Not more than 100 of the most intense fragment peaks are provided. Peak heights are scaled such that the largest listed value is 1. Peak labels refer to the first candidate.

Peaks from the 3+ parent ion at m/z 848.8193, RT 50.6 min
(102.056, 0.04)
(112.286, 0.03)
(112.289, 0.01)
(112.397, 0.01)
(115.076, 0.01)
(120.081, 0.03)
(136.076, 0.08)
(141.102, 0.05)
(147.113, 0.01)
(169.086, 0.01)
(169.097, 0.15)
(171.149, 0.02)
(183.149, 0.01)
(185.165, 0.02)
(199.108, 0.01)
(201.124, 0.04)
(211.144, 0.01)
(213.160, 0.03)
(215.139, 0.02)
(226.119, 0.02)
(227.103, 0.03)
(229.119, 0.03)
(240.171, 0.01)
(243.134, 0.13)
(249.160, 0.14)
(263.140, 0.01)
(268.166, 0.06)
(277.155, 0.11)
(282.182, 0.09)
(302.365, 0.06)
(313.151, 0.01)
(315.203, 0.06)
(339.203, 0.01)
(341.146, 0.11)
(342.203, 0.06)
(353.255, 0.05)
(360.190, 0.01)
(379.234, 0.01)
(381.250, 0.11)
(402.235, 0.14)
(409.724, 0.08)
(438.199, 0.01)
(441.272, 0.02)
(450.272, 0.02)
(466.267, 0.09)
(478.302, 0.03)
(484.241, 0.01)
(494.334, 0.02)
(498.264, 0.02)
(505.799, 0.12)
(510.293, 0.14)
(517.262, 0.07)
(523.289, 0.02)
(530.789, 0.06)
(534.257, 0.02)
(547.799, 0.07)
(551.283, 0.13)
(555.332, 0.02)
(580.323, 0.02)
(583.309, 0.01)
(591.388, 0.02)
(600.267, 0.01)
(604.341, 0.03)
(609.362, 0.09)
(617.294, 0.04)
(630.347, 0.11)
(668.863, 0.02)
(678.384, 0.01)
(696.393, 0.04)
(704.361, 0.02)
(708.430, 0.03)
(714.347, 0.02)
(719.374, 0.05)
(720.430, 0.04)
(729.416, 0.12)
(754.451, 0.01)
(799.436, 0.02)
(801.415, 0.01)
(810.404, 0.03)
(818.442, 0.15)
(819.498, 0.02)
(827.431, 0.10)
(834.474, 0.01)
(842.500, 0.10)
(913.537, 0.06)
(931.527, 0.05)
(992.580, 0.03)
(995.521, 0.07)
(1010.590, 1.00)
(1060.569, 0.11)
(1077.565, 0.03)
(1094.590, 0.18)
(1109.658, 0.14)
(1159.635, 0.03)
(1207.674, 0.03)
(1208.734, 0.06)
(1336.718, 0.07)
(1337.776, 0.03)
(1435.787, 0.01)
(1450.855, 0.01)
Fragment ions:
Imm-E: 102.06
Imm-Y: 136.08
internal-PA-CO: 141.10
y1+: 147.11
internal-PA: 169.10
internal-LP-CO: 183.15
internal-VI-CO: 185.17
internal-PE-CO: 199.11
y2-NH3+: 201.12
internal-LP: 211.14
internal-VI: 213.16
internal-IE-CO: 215.14
internal-PE: 227.10
internal-EV: 229.12
internal-IE: 243.13
a2+: 249.16
internal-PAV: 268.17
b2+: 277.16
internal-LPA: 282.18
y3+: 315.20
internal-PEN: 341.15
internal-VIE: 342.20
internal-PLPA: 379.23
internal-LPAV: 381.25
y4+: 402.24
internal-PENP: 438.20
internal-VIEV: 441.27
internal-PLPAV: 478.30
internal-PALVI: 494.33
y10++: 505.80
internal-PAVIE: 510.29
y5+: 517.26
internal-PENPL: 551.28
y11++: 555.33
internal-PLPAVI: 591.39
b5-NH3+: 600.27
internal-PAVIEV: 609.36
b5+: 617.29
y6+: 630.35
b6+: 714.35
y7+: 729.42
a7+: 799.44
b7-NH3+: 810.40
b7+: 827.43
y8+: 842.50
y9+: 913.54
y10-H2O+: 992.58
b9+: 995.52
y10+: 1010.59
b10-NH3+: 1077.57
b10+: 1094.59
y11+: 1109.66
b11+: 1207.67
y12+: 1208.73
b12+: 1336.72
y13+: 1337.78
b13+: 1435.79
y14+: 1450.86
Candidate: YLPENPLPAVIEVVPALVIDSPAK (secure)
Elemental formula: C120H194N26O34 | Calculated mass: 2543.4251 Da | Intensity explained: 76% | Neutral mass: 2543.436 Da | Order not fixed by the main ion series: Y1-L2, P3-N5, P8-A9, P22-A23

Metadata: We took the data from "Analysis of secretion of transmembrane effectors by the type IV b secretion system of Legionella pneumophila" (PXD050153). The sample material stems from Legionella pneumophila. Digestion was done with trypsin. Spectra from Q Exactive, fragmentation method HCD.